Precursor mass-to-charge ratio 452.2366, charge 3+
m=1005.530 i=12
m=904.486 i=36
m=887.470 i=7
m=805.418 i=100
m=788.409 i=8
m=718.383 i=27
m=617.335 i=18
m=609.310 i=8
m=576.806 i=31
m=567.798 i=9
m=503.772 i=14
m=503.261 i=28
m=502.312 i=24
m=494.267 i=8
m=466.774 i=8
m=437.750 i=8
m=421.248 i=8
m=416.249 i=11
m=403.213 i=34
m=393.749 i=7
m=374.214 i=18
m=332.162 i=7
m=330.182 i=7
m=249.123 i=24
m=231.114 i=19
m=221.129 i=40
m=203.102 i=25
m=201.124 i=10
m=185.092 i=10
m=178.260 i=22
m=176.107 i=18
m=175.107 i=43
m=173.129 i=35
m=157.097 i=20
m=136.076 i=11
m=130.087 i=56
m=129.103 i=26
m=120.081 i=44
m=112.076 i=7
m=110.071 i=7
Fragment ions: 374.214 -> y3 +AQR, 502.312 -> y4 +K, 617.335 -> y5 +D, 718.383 -> y6 +T, 805.418 -> y7 +S, 403.213 -> y7 2+, 904.486 -> y8 +V, 1005.530 -> y9 +T, 503.261 -> y9 2+, 576.806 -> y10 2+ +F, 203.102 -> b2 +TT, 887.470 -> y8-NH3, 494.267 -> y9-H2O 2+, 567.798 -> y10-H2O 2+, 185.092 -> b2-H2O, 332.162 -> b3-H2O, 175.107 -> a2, 173.129 -> int. TV-CO, 201.124 -> int. TV, 221.129 -> int. TF-CO, 231.114 -> int. TF-H2O, 249.123 -> int. TF, 120.081 -> immonium F
Candidate: TTFTVSTDKAQR
Estimated confidence: high
Precursor mass error: -0.6 ppm
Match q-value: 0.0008
Protein's organism: Homo sapiens
Stretches of unproven order: A10-R12

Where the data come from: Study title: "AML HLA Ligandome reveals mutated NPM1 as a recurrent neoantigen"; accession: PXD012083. Sample from Homo sapiens. The sample: clinical group: acute myeloid leukemia; extract: HLA-bound peptides (immunoprecipitation). The workflow contained no protease digestion step. MS/MS fragmentation: HCD.